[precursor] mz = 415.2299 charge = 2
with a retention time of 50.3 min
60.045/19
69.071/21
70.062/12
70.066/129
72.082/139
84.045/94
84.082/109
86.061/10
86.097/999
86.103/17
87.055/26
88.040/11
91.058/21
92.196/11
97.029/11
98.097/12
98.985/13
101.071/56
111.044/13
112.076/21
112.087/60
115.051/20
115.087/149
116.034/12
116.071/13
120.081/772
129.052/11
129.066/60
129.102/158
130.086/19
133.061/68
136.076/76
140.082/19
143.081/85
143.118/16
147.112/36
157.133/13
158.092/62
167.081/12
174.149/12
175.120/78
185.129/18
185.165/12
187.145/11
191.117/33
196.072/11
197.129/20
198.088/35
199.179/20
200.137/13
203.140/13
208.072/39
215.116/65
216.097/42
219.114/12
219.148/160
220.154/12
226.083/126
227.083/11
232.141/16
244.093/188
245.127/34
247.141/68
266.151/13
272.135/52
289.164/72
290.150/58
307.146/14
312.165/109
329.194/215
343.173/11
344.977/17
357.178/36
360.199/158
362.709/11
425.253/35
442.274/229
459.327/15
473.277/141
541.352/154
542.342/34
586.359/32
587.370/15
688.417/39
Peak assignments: 175.120 [y1], 232.141 [y2], 289.164 [y3], 360.199 [y4], 473.277 [y5], 586.359 [y6], 116.034 [b1], 244.093 [b2], 357.178 [b3], 158.092 [y1-NH3], 215.116 [y2-NH3], 272.135 [y3-NH3], 343.173 [y4-NH3], 226.083 [b2-H2O], 88.040 [a1], 216.097 [a2], 60.045 [Imm-S], 84.045 [Imm-Q-NH3], 86.097 [Imm-L/I], 101.071 [Imm-Q], 112.087 [Imm-R-NH3]
Hits:
1. [+27.9949]-SQILAGGR (very likely)
Modified residues: formylation on the N-terminus
Molecular formula: C34H60N12O12
Error: -0.1 ppm
Intensity explained: 39%
Bond coverage: 7 of 7
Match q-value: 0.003
Species: Trypanosoma brucei
Neutral mass: 828.445 Da
Order taken from the database: none

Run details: The sample originates from Trypanosoma brucei. The sample: material: culture supernatant (released proteins); medium: Creek's Minimal Medium without serum; time: stumpy form; extract: acetone-precipitated protein, in-gel trypsin digest. Digest: trypsin. Spectra from Q Exactive.